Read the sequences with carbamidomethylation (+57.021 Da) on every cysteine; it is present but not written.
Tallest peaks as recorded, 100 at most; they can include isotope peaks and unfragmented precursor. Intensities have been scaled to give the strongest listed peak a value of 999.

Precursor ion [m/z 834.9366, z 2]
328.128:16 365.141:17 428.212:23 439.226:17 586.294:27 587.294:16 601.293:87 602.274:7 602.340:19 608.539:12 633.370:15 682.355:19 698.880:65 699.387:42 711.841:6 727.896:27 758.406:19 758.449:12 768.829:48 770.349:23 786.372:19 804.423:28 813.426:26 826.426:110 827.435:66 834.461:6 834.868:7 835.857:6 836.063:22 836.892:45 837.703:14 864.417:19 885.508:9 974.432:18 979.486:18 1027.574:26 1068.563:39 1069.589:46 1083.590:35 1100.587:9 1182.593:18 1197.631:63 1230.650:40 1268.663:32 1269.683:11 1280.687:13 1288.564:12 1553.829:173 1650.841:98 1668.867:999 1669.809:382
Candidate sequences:
1. NTGKAEGQIALFTYR (0.99)
Modifications: none
Molecular formula: C74H117N21O23
Precursor error: -2.7 ppm
Share of listed intensity explained: 56%
Protein's organism: Flavobacterium johnsoniae
Measured neutral mass: 1667.859 Da
Interpreted peaks: 428.21 = internal-EGQI, 439.23 = y3, 586.29 = y4, 587.29 = y4 isotope, 601.29 = b6, 682.36 = y5-NH3, 698.88 = y12 2+, 699.39 = y12 2+ isotope, 786.37 = b8, 826.43 = parent-NH3 2+, 1068.56 = y9, 1083.59 = b11, 1197.63 = y10, 1230.65 = b12, 1268.66 = y11, 1668.87 = parent

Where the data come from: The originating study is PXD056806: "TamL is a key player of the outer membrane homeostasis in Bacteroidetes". This one is from Flavobacterium johnsoniae. Digestion was done with trypsin. For these measurements the instrument was timsTOF Pro.